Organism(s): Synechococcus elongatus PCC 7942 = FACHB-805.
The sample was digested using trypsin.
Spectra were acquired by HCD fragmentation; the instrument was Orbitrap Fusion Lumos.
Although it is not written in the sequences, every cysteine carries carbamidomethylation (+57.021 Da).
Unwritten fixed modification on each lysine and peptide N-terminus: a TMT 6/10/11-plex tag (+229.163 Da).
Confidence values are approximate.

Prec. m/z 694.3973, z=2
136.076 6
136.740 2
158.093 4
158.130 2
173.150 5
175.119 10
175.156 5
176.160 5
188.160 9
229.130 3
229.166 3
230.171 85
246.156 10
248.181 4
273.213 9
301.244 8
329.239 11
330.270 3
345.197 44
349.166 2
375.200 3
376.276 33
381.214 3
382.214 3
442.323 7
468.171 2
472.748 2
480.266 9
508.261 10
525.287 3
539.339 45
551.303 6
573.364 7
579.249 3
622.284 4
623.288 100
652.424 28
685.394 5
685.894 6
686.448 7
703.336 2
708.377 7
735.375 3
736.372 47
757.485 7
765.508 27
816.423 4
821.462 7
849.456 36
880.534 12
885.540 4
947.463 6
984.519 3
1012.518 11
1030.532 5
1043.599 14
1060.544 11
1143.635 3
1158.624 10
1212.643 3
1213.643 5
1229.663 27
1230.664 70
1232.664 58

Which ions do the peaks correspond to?
y1 +K (376.276), y2 +Y (539.339), y3 +I (652.424), y4 +I (765.508), y5 +D (880.534), y6 +Y (1043.599), b1 +D (345.197), b2 +Y (508.261), b3 +D (623.288), b4 +I (736.372), b5 +I (849.456), b6 +Y (1012.518), a2 (480.266), a4 (708.377), a5 (821.462), a6 (984.519), prec-H2O++ (685.394), immonium Y (136.076), tag ion (230.171), prec-H2O++ 13C (685.894)

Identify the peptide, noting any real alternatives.
DYDIIYK [confident, 99%]
Likely interfering peptide: VIMLAQEEAR, charge 2, m/z 694.89; its peaks: y1 (175.119), y2 (246.156), y3 (375.200), b2 (442.323), b3 (573.364), b4 (686.448), y6 (703.336), b5 (757.485), y7 (816.423), b6 (885.540), y8 (947.463), y9 (1060.544), b8 (1143.635)